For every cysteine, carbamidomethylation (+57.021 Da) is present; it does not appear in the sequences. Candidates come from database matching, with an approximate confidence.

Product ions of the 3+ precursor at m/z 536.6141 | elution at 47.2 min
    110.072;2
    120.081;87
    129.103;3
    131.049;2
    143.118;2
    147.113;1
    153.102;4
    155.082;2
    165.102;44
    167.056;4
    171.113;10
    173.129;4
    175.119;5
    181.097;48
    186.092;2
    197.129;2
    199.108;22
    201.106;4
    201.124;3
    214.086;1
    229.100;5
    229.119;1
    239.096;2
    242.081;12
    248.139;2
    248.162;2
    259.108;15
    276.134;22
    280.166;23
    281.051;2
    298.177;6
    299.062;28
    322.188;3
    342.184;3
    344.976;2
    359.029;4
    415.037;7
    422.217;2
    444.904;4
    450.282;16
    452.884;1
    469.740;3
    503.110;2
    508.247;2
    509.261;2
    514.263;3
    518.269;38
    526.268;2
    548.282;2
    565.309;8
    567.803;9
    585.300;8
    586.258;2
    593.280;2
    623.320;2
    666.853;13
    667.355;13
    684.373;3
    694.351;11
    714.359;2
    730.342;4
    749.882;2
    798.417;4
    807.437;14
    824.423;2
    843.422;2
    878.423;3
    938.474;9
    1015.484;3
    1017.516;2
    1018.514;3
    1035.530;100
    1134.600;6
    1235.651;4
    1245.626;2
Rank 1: FQPTVPMLEDKFR (firm, 99%)
Molecular formula: C74H114N18O20S; Theoretical neutral mass: 1606.8177 Da; Error: +1.7 ppm; Intensity explained: 74%; Protein: Transmembrane protein 266 (TMEM266, Q2M3C6); Residues the ladder does not order: F1-Q2
Peak identities:
120.081  F immonium
171.113  int(PT-CO)
173.129  int(TV-CO)
175.119  y1
181.097  int(PT-H2O)
197.129  int(VP)
199.108  int(PT)
201.106  int(PM-CO)
201.124  int(TV)
229.100  int(PM)
248.139  a2
259.108  b2-NH3
276.134  b2
280.166  int(PTV-H2O)
298.177  int(PTV)
322.188  y2
342.184  int(PML)
444.904  y11+++
450.282  y3
469.740  y7++
509.261  y8-H2O++
518.269  y8++
526.268  int(PTVPM)
548.282  y4-NH3
565.309  y4
567.803  y9++
586.258  int(PMLED)
666.853  y11++
667.355  y11++ isotope
694.351  y5
807.437  y6
938.474  y7
1017.516  y8-H2O
1035.530  y8
1134.600  y9
1235.651  y10

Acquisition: The sample material stems from Homo sapiens. The spectra were recorded with HCD fragmentation.